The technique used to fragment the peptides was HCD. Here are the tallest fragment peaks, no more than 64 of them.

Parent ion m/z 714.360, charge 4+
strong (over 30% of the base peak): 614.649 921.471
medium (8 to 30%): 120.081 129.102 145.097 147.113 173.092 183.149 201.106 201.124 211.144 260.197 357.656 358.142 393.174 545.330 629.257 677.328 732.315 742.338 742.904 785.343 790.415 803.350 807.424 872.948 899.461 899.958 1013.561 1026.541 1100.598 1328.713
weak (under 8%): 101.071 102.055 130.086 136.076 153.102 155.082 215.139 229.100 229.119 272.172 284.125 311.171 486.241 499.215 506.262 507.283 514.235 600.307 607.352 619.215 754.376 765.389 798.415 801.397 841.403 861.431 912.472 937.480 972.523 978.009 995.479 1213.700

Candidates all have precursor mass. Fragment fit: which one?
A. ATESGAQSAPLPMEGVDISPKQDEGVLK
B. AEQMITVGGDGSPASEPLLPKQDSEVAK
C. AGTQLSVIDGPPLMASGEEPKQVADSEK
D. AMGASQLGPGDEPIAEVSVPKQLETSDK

A (ATESGAQSAPLPMEGVDISPKQDEGVLK).

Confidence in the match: secure
Annotation: 101.07 [Imm-Q], 102.06 [Imm-E], 129.10 [y1-H2O], 130.09 [y1-NH3], 145.10 [a2], 147.11 [y1], 155.08 [b2-H2O], 173.09 [b2], 183.15 [int PL-CO], 201.11 [int PM-CO], 201.12 [int IS], 211.14 [int PL], 229.10 [int PM], 229.12 [int DI], 260.20 [y2], 284.13 [b3-H2O], 358.14 [int PME], 499.22 [b6-H2O], 507.28 [y9²⁺], 514.24 [int PMEGV], 545.33 [y5], 607.35 [y11²⁺], 614.65 [y17³⁺], 629.26 [int PMEGVD], 732.32 [b8], 742.90 [y14²⁺], 785.34 [b9-H2O], 798.42 [y15-H2O²⁺], 803.35 [b9], 807.42 [y15²⁺], 872.95 [y16²⁺], 912.47 [y17-H2O²⁺], 921.47 [y17²⁺], 978.01 [y18²⁺], 995.48 [b11-H2O], 1013.56 [y9], 1026.54 [y19²⁺], 1100.60 [y10], 1213.70 [y11], 1328.71 [y12]